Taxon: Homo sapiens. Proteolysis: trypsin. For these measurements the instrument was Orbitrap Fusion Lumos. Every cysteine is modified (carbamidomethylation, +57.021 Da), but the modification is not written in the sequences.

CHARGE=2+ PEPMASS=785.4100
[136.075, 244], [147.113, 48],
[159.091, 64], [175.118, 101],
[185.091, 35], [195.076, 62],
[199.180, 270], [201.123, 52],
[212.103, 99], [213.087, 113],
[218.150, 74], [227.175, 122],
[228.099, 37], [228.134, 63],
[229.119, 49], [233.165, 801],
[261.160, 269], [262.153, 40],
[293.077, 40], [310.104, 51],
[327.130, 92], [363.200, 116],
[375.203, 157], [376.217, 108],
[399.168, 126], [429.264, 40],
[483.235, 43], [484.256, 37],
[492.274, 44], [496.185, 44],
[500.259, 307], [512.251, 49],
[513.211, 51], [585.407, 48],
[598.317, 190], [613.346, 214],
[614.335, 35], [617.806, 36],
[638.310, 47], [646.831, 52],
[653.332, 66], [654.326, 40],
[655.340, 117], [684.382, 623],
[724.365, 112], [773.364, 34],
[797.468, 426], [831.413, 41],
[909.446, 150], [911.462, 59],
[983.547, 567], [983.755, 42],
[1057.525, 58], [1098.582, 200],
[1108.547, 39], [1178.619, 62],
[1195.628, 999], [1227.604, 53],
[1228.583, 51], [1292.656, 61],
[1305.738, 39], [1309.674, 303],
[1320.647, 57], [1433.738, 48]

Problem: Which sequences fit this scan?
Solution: FINPDWIALHTSR (99%)

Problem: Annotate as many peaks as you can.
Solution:
1195.63	y10
233.17	a2
684.38	y6
983.55	y8
797.47	y7
500.26	y4
1309.67	y11
261.16	b2
613.35	y5
1098.58	y9
598.32	y10²⁺
375.20	b3
399.17	int(PDW)
655.34	y11²⁺
363.20	y3
213.09	int(PD)
175.12	y1
212.10	int(NP)
327.13	int(NPD)
159.09	imm. W
228.13	int(IN)
1292.66	y11-NH3
646.83	y11-NH3²⁺
513.21	int(NPDW)
512.25	int(PDWI)
492.27	y8²⁺
483.24	y4-NH3
262.15	y2
185.09	int(PD-CO)
773.36	b6

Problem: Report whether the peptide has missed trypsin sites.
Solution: Count: 0.

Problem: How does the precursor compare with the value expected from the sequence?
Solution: The m/z calculates to 785.4123, so the error is -2.9 ppm.

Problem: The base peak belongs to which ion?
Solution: m/z 1195.628 = y10; the last 10 residues (PDWIALHTSR), charge 1+.